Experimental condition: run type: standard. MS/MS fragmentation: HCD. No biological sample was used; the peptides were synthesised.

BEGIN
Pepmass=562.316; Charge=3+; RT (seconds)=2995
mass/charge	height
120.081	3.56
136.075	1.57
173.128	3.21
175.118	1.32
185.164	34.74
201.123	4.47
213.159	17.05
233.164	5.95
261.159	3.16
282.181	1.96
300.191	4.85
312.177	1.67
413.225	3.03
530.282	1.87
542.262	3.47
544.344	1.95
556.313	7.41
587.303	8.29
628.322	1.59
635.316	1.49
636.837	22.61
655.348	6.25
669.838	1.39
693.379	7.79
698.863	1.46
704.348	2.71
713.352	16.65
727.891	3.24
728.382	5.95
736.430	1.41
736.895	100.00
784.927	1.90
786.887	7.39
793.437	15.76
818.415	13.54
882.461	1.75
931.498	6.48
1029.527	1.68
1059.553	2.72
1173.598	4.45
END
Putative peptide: VLSIVNQLYLETHR - confident
Monoisotopic mass: 1683.9308 Da
Intensity explained: 85%
Neutral mass: 1683.926 Da
Residues whose order the peaks leave open: none
Fragment ions: immonium Y = 136.08 | int LS-CO = 173.13 | y1 = 175.12 | a2 = 185.16 | int LS = 201.12 | b2 = 213.16 | b3-H2O = 282.18 | b3 = 300.19 | y2 = 312.18 | y3 = 413.23 | y8 2+ = 530.28 | y4 = 542.26 | p-H2O 3+ = 556.31 | y9 2+ = 587.30 | y10-NH3 2+ = 628.32 | y10 2+ = 636.84 | y5 = 655.35 | y11 2+ = 693.38 | y12-H2O 2+ = 727.89 | y12-NH3 2+ = 728.38 | b7-H2O = 736.43 | y12 2+ = 736.90 | y13-NH3 2+ = 784.93 | y13 2+ = 793.44 | y6 = 818.42 | y7 = 931.50 | y8 = 1059.55 | y9 = 1173.60